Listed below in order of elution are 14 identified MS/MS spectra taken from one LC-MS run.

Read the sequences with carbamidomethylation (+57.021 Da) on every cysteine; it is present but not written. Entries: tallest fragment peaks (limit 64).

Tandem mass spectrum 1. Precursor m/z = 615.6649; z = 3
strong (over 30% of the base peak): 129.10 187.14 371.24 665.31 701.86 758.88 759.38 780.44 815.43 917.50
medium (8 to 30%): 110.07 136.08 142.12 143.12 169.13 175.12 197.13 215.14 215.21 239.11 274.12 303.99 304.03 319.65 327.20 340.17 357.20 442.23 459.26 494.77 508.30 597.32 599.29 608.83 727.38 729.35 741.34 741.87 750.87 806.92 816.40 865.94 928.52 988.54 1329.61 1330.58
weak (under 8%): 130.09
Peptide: LTLNGEEVAHGSKHPVR picked at isotope +1
Assignment confidence: very high
Also possible: none
Modified residues: none
Share of listed intensity explained: 49%
Observed mass: 1843.973 Da (M+1 peak)
Order not shown by the fragments: G5-E6, E7-V8, G11-K13, P15-V16
Annotation: 175.12 = y1 +R; 371.24 = y3 +PV; 508.30 = y4 +H; 780.44 = y7 +GSK; 917.50 = y8 +H; 459.26 = y8^2; 988.54 = y9 +A; 494.77 = y9^2; 608.83 = y11^2 +EV; 701.86 = y13^2 +GE; 758.88 = y14^2 +N; 815.43 = y15^2 +L; 865.94 = y16^2 +T; 215.14 = b2 +LT; 806.92 = y15-NH3^2; 197.13 = b2-H2O; 187.14 = a2; 110.07 = Imm-H; 759.38 = y14^2 M+1

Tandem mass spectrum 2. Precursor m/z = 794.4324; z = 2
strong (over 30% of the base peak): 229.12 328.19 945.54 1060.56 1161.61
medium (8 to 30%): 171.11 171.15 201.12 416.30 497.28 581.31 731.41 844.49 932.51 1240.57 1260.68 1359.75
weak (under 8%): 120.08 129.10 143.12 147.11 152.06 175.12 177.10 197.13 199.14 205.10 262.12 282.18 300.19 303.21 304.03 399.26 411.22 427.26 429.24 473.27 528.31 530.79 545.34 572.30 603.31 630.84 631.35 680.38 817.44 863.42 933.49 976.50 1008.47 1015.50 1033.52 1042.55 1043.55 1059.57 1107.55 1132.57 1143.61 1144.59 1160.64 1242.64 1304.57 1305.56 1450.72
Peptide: VEVVTN(+0.98)TLGEEIRK
Assignment confidence: very high
Also possible: none
Modified residues: deamidation on N6
Share of listed intensity explained: 79%
Observed mass: 1586.850 Da
Order not shown by the fragments: V1-E2, G9-E10
Annotation: 147.11 = y1 +K; 303.21 = y2 +R; 416.30 = y3 +I; 545.34 = y4 +E; 731.41 = y6 +GE; 844.49 = y7 +L; 945.54 = y8 +T; 473.27 = y8^2; 1060.56 = y9 +N(+0.98); 530.79 = y9^2; 1161.61 = y10 +T; 581.31 = y10^2; 1260.68 = y11 +V; 630.84 = y11^2; 1359.75 = y12 +V; 680.38 = y12^2; 229.12 = b2 +VE; 328.19 = b3 +V; 427.26 = b4 +V; 528.31 = b5 +T; 129.10 = y1-H2O; 1042.55 = y9-H2O; 1143.61 = y10-H2O; 1144.59 = y10-NH3; 572.30 = y10-H2O^2; 201.12 = a2; 300.19 = a3; 399.26 = a4; 143.12 = internal LG-CO; 171.11 = internal LG; 171.15 = internal VV-CO; 199.14 = internal VV; 429.24 = internal EVVT; 1043.55 = y9-H2O M+1

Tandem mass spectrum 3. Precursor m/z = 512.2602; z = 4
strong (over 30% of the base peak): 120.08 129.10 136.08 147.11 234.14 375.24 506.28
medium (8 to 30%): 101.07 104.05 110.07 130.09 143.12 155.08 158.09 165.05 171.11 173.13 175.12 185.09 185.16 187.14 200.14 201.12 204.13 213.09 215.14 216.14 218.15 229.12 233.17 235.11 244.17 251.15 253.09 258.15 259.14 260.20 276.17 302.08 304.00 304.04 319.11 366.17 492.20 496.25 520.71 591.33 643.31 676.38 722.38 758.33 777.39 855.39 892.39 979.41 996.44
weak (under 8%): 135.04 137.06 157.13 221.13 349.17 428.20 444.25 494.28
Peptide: TFRENEDSKYVGLMVTR picked at isotope +1
Assignment confidence: high
Also possible: none
Modified residues: none
Share of listed intensity explained: 29%
Observed mass: 2045.012 Da (M+1 peak)
Order not shown by the fragments: T1-D7, K9-V11, G12-L13
Annotation: 175.12 = y1 +R; 276.17 = y2 +T; 375.24 = y3 +V; 506.28 = y4 +M; 676.38 = y6 +GL; 892.39 = b7; 979.41 = b8 +S; 158.09 = y1-NH3; 259.14 = y2-NH3; 221.13 = a2; 104.05 = Imm-M; 120.08 = Imm-F; 136.08 = Imm-Y

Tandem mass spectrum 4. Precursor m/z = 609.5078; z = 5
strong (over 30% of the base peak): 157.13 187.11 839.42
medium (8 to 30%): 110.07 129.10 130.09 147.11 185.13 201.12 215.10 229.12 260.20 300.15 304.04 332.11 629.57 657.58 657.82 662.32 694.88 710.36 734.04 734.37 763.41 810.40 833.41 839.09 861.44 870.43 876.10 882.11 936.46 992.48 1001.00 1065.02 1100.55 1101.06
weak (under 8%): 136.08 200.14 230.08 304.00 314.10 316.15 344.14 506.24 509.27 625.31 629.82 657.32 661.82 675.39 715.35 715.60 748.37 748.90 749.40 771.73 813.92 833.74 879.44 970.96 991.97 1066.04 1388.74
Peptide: ALDVESDIAKENMTHSNSEIERLEALK picked at isotope +1
Assignment confidence: very high
Also possible: none
Modified residues: none
Share of listed intensity explained: 77%
Observed mass: 3042.503 Da (M+1 peak)
Order not shown by the fragments: A1-L2, S6-D7, S16-A25
Annotation: 147.11 = y1 +K; 260.20 = y2 +L; 1388.74 = y12; 694.88 = y12^2; 763.41 = y13^2 +H; 509.27 = y13^3; 813.92 = y14^2 +T; 879.44 = y15^2 +M; 936.46 = y16^2 +N; 1001.00 = y17^2 +E; 1065.02 = y18^2 +K; 710.36 = y18^3; 1100.55 = y19^2 +A; 734.04 = y19^3; 771.73 = y20^3 +I; 839.09 = y22^3 +SD; 882.11 = y23^3 +E; 185.13 = b2 +AL; 300.15 = b3 +D; 129.10 = y1-H2O; 130.09 = y1-NH3; 870.43 = y15-H2O^2; 991.97 = y17-H2O^2; 992.48 = y17-NH3^2; 157.13 = a2; 187.11 = internal DV-CO; 200.14 = internal AK; 201.12 = internal LD-CO; 215.10 = internal DV; 229.12 = internal LD; 314.10 = internal ESD-H2O; 316.15 = internal VES; 332.11 = internal ESD; 344.14 = internal DVE; 110.07 = Imm-H; 734.37 = y19^3 M+1; 839.42 = y22^3 M+1; 1101.06 = y19^2 M+1

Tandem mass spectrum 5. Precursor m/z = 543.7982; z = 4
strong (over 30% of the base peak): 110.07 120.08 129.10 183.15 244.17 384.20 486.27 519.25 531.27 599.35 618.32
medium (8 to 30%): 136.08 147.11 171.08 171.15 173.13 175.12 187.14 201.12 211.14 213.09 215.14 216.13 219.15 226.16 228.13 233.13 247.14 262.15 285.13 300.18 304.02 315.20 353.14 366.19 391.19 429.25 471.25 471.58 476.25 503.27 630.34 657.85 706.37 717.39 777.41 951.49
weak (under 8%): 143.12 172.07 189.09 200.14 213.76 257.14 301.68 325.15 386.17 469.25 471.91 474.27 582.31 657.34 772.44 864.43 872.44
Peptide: FVHFVFSKPLPDGTLGNAPK picked at isotope +1
Assignment confidence: very high
Also possible: none
Modified residues: none
Share of listed intensity explained: 66%
Observed mass: 2171.164 Da (M+1 peak)
Order not shown by the fragments: F1-V2, K8-P11, D12-T14
Annotation: 147.11 = y1 +K; 244.17 = y2 +P; 315.20 = y3 +A; 429.25 = y4 +N; 486.27 = y5 +G; 599.35 = y6 +L; 300.18 = y6^2; 872.44 = y9 +DGT; 247.14 = b2 +FV; 384.20 = b3 +H; 531.27 = b4 +F; 630.34 = b5 +V; 777.41 = b6 +F; 864.43 = b7 +S; 129.10 = y1-H2O; 226.16 = y2-H2O; 951.49 = y10-H2O; 476.25 = y10-H2O^2; 366.19 = b3-H2O; 219.15 = a2; 172.07 = internal GN; 183.15 = internal PL-CO; 187.14 = internal TL-CO; 211.14 = internal PL; 213.09 = internal PD; 215.14 = internal TL; 216.13 = internal SK; 257.14 = internal HF-CO; 285.13 = internal HF; 110.07 = Imm-H; 120.08 = Imm-F

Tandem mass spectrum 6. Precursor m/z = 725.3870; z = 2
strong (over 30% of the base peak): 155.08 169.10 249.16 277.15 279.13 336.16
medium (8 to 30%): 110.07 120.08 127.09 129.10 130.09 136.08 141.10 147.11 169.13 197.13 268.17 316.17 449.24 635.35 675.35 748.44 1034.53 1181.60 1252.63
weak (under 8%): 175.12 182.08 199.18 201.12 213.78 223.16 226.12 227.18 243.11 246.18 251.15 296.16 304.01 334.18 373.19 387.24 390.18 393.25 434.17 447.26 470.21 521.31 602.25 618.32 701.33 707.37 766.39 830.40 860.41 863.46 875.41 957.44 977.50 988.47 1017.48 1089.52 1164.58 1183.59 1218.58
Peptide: VPAFGNDINQFVK picked at isotope +1
Assignment confidence: high
Also possible: none
Modified residues: none
Share of listed intensity explained: 36%
Observed mass: 1448.759 Da (M+1 peak)
Order not shown by the fragments: none
Annotation: 147.11 = y1 +K; 246.18 = y2 +V; 393.25 = y3 +F; 521.31 = y4 +Q; 635.35 = y5 +N; 748.44 = y6 +I; 863.46 = y7 +D; 977.50 = y8 +N; 1034.53 = y9 +G; 1181.60 = y10 +F; 1252.63 = y11 +A; 675.35 = y12^2 +P; 197.13 = b2 +VP; 268.17 = b3 +A; 701.33 = b7; 129.10 = y1-H2O; 130.09 = y1-NH3; 1164.58 = y10-NH3; 169.13 = a2; 316.17 = internal PAF; 373.19 = internal PAFG; 390.18 = internal NQF; 434.17 = internal FGND; 120.08 = Imm-F

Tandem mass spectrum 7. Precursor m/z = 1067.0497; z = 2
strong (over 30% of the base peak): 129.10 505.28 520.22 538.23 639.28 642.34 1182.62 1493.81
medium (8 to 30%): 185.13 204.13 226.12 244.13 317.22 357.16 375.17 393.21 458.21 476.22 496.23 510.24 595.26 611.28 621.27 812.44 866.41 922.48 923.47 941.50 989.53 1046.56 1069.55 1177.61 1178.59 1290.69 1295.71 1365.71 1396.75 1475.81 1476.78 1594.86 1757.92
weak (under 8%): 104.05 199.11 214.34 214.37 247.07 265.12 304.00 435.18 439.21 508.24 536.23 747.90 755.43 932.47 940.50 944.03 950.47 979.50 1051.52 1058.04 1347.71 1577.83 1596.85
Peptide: MDKYTPTIIEQGIHGMIGK picked at isotope +1
Assignment confidence: very high
Also possible: none
Modified residues: none
Share of listed intensity explained: 77%
Observed mass: 2132.085 Da (M+1 peak)
Order not shown by the fragments: M1-D2, G15-M16, G18-K19
Annotation: 204.13 = y2 +GK; 317.22 = y3 +I; 505.28 = y5 +GM; 642.34 = y6 +H; 755.43 = y7 +I; 812.44 = y8 +G; 940.50 = y9 +Q; 1069.55 = y10 +E; 1182.62 = y11 +I; 1295.71 = y12 +I; 1396.75 = y13 +T; 1493.81 = y14 +P; 1594.86 = y15 +T; 1757.92 = y16 +Y; 247.07 = b2 +MD; 375.17 = b3 +K; 538.23 = b4 +Y; 639.28 = b5 +T; 950.47 = b8 +PTI; 129.10 = y1-H2O; 923.47 = y9-NH3; 1051.52 = y10-H2O; 1475.81 = y14-H2O; 1476.78 = y14-NH3; 1577.83 = y15-NH3; 357.16 = b3-H2O; 520.22 = b4-H2O; 621.27 = b5-H2O; 932.47 = b8-H2O; 510.24 = a4; 611.28 = a5; 1058.04 = p-NH3^2; 199.11 = internal TP; 244.13 = internal DK; 265.12 = internal YT; 393.21 = internal KYT; 508.24 = internal DKYT; 104.05 = Imm-M; 941.50 = y9 M+1

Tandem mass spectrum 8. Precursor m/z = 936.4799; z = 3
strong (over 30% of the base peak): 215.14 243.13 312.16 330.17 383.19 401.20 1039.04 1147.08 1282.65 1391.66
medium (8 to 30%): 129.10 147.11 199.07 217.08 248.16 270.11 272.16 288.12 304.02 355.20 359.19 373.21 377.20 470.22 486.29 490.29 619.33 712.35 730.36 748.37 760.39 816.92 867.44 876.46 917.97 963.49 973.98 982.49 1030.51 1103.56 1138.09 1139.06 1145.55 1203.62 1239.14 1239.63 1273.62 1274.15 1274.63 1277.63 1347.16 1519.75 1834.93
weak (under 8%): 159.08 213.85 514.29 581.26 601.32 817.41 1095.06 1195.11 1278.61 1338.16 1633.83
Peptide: IESALSELETTLKNENASKEELETK picked at isotope +1
Assignment confidence: very high
Also possible: none
Modified residues: none
Share of listed intensity explained: 88%
Observed mass: 2806.418 Da (M+1 peak)
Order not shown by the fragments: E15-A17
Annotation: 147.11 = y1 +K; 248.16 = y2 +T; 377.20 = y3 +E; 490.29 = y4 +L; 619.33 = y5 +E; 748.37 = y6 +E; 876.46 = y7 +K; 963.49 = y8 +S; 1277.63 = y11 +ENA; 1391.66 = y12 +N; 1519.75 = y13 +K; 760.39 = y13^2; 816.92 = y14^2 +L; 867.44 = y15^2 +T; 1834.93 = y16 +T; 917.97 = y16^2; 982.49 = y17^2 +E; 1039.04 = y18^2 +L; 1103.56 = y19^2 +E; 1147.08 = y20^2 +S; 1203.62 = y21^2 +L; 1239.14 = y22^2 +A; 1282.65 = y23^2 +S; 1347.16 = y24^2 +E; 243.13 = b2 +IE; 330.17 = b3 +S; 401.20 = b4 +A; 514.29 = b5 +L; 601.32 = b6 +S; 730.36 = b7 +E; 129.10 = y1-H2O; 359.19 = y3-H2O; 973.98 = y17-NH3^2; 1030.51 = y18-NH3^2; 1095.06 = y19-NH3^2; 1195.11 = y21-NH3^2; 1274.15 = y23-NH3^2; 1338.16 = y24-H2O^2; 312.16 = b3-H2O; 383.19 = b4-H2O; 712.35 = b7-H2O; 215.14 = a2; 373.21 = a4; 486.29 = a5; 159.08 = internal SA; 199.07 = internal ES-H2O; 217.08 = internal ES; 270.11 = internal ESA-H2O; 272.16 = internal SAL; 288.12 = internal ESA

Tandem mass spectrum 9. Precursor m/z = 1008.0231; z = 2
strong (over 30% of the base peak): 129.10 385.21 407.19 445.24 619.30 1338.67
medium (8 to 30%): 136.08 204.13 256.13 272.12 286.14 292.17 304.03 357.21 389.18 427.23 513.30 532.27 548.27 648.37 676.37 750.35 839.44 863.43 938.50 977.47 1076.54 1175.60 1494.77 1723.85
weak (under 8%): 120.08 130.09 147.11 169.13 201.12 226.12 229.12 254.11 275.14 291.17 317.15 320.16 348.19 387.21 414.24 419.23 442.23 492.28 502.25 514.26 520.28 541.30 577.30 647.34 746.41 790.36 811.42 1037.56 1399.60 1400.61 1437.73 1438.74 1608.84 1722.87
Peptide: YKDLGVYVVNLMSSPGSGK picked at isotope +1
Assignment confidence: very high
Also possible: none
Modified residues: none
Share of listed intensity explained: 85%
Observed mass: 2014.032 Da (M+1 peak)
Order not shown by the fragments: Y1-K2
Annotation: 147.11 = y1 +K; 204.13 = y2 +G; 291.17 = y3 +S; 348.19 = y4 +G; 445.24 = y5 +P; 532.27 = y6 +S; 619.30 = y7 +S; 750.35 = y8 +M; 863.43 = y9 +L; 977.47 = y10 +N; 1076.54 = y11 +V; 1175.60 = y12 +V; 1338.67 = y13 +Y; 1437.73 = y14 +V; 1494.77 = y15 +G; 1722.87 = y17 +DL; 292.17 = b2 +YK; 407.19 = b3 +D; 520.28 = b4 +L; 577.30 = b5 +G; 676.37 = b6 +V; 839.44 = b7 +Y; 938.50 = b8 +V; 1037.56 = b9 +V; 1723.85 = b16; 129.10 = y1-H2O; 130.09 = y1-NH3; 427.23 = y5-H2O; 514.26 = y6-H2O; 275.14 = b2-NH3; 389.18 = b3-H2O; 492.28 = a4; 648.37 = a6; 201.12 = internal DL-CO; 229.12 = internal DL; 254.11 = internal SSP-H2O; 272.12 = internal SSP; 286.14 = internal DLG; 320.16 = internal GVY; 357.21 = internal KDL; 385.21 = internal DLGV; 414.24 = internal KDLG; 419.23 = internal GVYV; 136.08 = Imm-Y; 1438.74 = y14 M+1

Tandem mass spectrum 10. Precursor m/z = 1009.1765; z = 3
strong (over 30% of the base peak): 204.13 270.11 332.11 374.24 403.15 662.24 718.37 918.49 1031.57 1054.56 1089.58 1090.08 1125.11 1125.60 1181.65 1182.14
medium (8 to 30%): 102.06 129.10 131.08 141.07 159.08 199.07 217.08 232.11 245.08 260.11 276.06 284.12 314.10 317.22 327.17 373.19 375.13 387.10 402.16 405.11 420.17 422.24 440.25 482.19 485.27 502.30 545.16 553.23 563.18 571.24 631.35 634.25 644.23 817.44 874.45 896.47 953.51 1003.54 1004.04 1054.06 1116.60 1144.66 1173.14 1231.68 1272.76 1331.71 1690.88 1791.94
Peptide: ASEDCVIAATTITSDTDKLLTVSEQGIGK picked at isotope +2
Assignment confidence: very high
Also possible: none
Modified residues: only the fixed ones
Share of listed intensity explained: 79%
Observed mass: 3024.508 Da (M+2 peak)
Order not shown by the fragments: A1-S2, E3-D4, T11-I12, S14-D17, G28-K29
Annotation: 204.13 = y2 +GK; 317.22 = y3 +I; 374.24 = y4 +G; 502.30 = y5 +Q; 631.35 = y6 +E; 718.37 = y7 +S; 817.44 = y8 +V; 918.49 = y9 +T; 1031.57 = y10 +L; 1144.66 = y11 +L; 1272.76 = y12 +K; 1690.88 = y16; 1791.94 = y17 +T; 896.47 = y17^2; 1003.54 = y19^2 +TI; 1054.06 = y20^2 +T; 1089.58 = y21^2 +A; 1125.11 = y22^2 +A; 159.08 = b2 +AS; 403.15 = b4 +ED; 563.18 = b5 +C; 662.24 = b6 +V; 129.10 = y1-H2O; 485.27 = y5-NH3; 1116.60 = y22-NH3^2; 1173.14 = y23-NH3^2; 141.07 = b2-H2O; 270.11 = b3-H2O; 545.16 = b5-H2O; 644.23 = b6-H2O; 131.08 = a2; 634.25 = a6; 199.07 = internal SE-H2O; 217.08 = internal SE; 232.11 = internal CV-CO; 245.08 = internal ED; 260.11 = internal CV; 276.06 = internal DC; 314.10 = internal SED-H2O; 332.11 = internal SED; 373.19 = internal CVI; 375.13 = internal DCV; 387.10 = internal EDC-H2O; 402.16 = internal SEQG; 405.11 = internal EDC; 102.06 = Imm-E; 1004.04 = y19^2 M+1; 1054.56 = y20^2 M+1; 1090.08 = y21^2 M+1; 1125.60 = y22^2 M+1

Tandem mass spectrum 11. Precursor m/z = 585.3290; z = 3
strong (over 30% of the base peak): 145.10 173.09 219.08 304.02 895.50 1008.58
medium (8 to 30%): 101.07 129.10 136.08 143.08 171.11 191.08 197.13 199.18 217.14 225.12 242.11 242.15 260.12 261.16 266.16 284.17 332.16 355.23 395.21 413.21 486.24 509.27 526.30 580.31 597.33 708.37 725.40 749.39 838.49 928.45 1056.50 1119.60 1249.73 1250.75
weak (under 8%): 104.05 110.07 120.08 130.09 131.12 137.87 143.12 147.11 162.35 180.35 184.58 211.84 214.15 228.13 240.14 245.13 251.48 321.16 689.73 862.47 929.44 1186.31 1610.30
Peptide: TASMILQLGLQALEHK picked at isotope +1
Assignment confidence: very high
Also possible: none
Modified residues: none
Share of listed intensity explained: 72%
Observed mass: 1752.965 Da (M+1 peak)
Order not shown by the fragments: T1-A2, M4-I5, L6-Q7, G9-L10
Annotation: 147.11 = y1 +K; 284.17 = y2 +H; 413.21 = y3 +E; 526.30 = y4 +L; 597.33 = y5 +A; 725.40 = y6 +Q; 895.50 = y8 +GL; 1008.58 = y9 +L; 1249.73 = y11 +LQ; 173.09 = b2 +TA; 260.12 = b3 +S; 129.10 = y1-H2O; 130.09 = y1-NH3; 266.16 = y2-H2O; 395.21 = y3-H2O; 509.27 = y4-NH3; 580.31 = y5-NH3; 708.37 = y6-NH3; 1119.60 = y10-NH3; 242.11 = b3-H2O; 486.24 = b5-H2O; 145.10 = a2; 143.12 = internal LG-CO; 171.11 = internal LG; 191.08 = internal SM-CO; 214.15 = internal LQ-CO; 217.14 = internal MI-CO; 219.08 = internal SM; 242.15 = internal LQ; 245.13 = internal MI; 332.16 = internal SMI; 355.23 = internal ILQ; 101.07 = Imm-Q; 104.05 = Imm-M; 110.07 = Imm-H

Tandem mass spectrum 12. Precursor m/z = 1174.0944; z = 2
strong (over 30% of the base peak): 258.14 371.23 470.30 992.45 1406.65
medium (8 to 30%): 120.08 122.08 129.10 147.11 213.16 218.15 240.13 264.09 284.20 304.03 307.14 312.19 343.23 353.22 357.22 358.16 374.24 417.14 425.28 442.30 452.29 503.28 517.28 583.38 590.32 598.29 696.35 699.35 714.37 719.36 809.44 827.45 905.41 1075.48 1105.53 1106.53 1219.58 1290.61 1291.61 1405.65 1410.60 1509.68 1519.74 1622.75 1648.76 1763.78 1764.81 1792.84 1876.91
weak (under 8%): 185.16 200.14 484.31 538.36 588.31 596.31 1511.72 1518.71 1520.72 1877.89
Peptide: SGILVLDEIDANLSGEESEGVAK picked at isotope +2
Assignment confidence: high
Also possible: none
Modified residues: none
Share of listed intensity explained: 68%
Observed mass: 2346.174 Da (M+2 peak)
Order not shown by the fragments: S1-I3, D7-E8, G15-E16, G20-V21
Annotation: 147.11 = y1 +K; 218.15 = y2 +A; 374.24 = y4 +GV; 503.28 = y5 +E; 590.32 = y6 +S; 719.36 = y7 +E; 905.41 = y9 +GE; 992.45 = y10 +S; 1105.53 = y11 +L; 1219.58 = y12 +N; 1290.61 = y13 +A; 1405.65 = y14 +D; 1518.71 = y15 +I; 258.14 = b3 +SGI; 371.23 = b4 +L; 470.30 = b5 +V; 583.38 = b6 +L; 827.45 = b8 +DE; 129.10 = y1-H2O; 200.14 = y2-H2O; 357.22 = y4-NH3; 240.13 = b3-H2O; 353.22 = b4-H2O; 452.29 = b5-H2O; 809.44 = b8-H2O; 343.23 = a4; 442.30 = a5; 185.16 = internal LV-CO; 213.16 = internal LV; 284.20 = internal GIL; 358.16 = internal LDE; 1106.53 = y11 M+1; 1291.61 = y13 M+1; 1406.65 = y14 M+1

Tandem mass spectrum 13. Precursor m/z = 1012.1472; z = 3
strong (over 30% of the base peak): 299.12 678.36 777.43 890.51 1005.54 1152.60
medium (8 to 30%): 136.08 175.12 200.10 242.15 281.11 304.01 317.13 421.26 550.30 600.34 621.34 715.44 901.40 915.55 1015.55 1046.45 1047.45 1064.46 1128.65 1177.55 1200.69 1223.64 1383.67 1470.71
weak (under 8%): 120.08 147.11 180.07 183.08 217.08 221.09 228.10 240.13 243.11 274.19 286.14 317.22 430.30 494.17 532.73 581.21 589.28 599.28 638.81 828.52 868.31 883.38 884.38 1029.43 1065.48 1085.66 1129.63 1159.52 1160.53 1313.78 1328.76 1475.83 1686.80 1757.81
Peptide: IQNQDGSTGYIVASESCAFDLVGAEFVR picked at isotope +1
Assignment confidence: very high
Also possible: none
Modified residues: only the fixed ones
Share of listed intensity explained: 63%
Observed mass: 3033.420 Da (M+1 peak)
Order not shown by the fragments: I1-Q2, N3-D5, G6-G9, S14-E15
Annotation: 175.12 = y1 +R; 274.19 = y2 +V; 421.26 = y3 +F; 550.30 = y4 +E; 621.34 = y5 +A; 678.36 = y6 +G; 777.43 = y7 +V; 890.51 = y8 +L; 1005.54 = y9 +D; 1152.60 = y10 +F; 1223.64 = y11 +A; 1383.67 = y12 +C; 1470.71 = y13 +S; 1686.80 = y15 +SE; 1757.81 = y16 +A; 242.15 = b2 +IQ; 599.28 = b5 +NQD; 901.40 = b9; 1064.46 = b10 +Y; 1177.55 = b11 +I; 883.38 = b9-H2O; 884.38 = b9-NH3; 1046.45 = b10-H2O; 1047.45 = b10-NH3; 1159.52 = b11-H2O; 1160.53 = b11-NH3; 217.08 = internal SE; 221.09 = internal GY; 243.11 = internal QN; 494.17 = internal CAFD; 120.08 = Imm-F; 136.08 = Imm-Y

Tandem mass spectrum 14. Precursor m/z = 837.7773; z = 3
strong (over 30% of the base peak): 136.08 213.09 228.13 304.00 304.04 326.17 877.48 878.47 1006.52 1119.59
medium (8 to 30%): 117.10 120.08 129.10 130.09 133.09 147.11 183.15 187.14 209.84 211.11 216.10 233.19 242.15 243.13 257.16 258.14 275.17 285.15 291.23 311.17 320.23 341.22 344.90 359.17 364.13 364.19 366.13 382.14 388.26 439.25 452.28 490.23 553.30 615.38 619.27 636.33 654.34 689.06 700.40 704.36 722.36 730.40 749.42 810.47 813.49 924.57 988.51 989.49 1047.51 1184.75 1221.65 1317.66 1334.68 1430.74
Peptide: VQM(+15.99)SYLPDLLNTLEFDNLIQK picked at isotope +1
Assignment confidence: high
Also possible: VQMSYLP(+15.99)DLLNTLEFDNLIQK picked at isotope +1 (very low)
Modified residues: oxidation on M3
Share of listed intensity explained: 64%
Observed mass: 2510.310 Da (M+1 peak)
Order not shown by the fragments: V1-Q2, M3-L10, N11-T12, N17-L18
Annotation (top candidate): 147.11 = y1 +K; 275.17 = y2 +Q; 388.26 = y3 +I; 615.38 = y5 +NL; 730.40 = y6 +D; 877.48 = y7 +F; 1006.52 = y8 +E; 1119.59 = y9 +L; 1334.68 = y11 +NT; 228.13 = b2 +VQ; 129.10 = y1-H2O; 130.09 = y1-NH3; 257.16 = y2-H2O; 258.14 = y2-NH3; 988.51 = y8-H2O; 989.49 = y8-NH3; 1317.66 = y11-NH3; 1430.74 = y12-NH3; 878.47 = y15-NH3^2; 211.11 = b2-NH3; 311.17 = b3-CH4SO; 213.09 = internal PD; 242.15 = internal IQ; 243.13 = internal LE; 326.17 = internal LPD; 341.22 = internal LLN; 364.19 = internal SYL; 439.25 = internal LPDL; 490.23 = internal FDNL; 553.30 = internal PDLLN; 120.08 = Imm-F; 136.08 = Imm-Y

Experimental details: Sample: Helicobacter cinaedi CCUG 18818 = ATCC BAA-847. Sample details: strain: ATCC BAA-847. Digest: trypsin. Instrument: Q Exactive HF.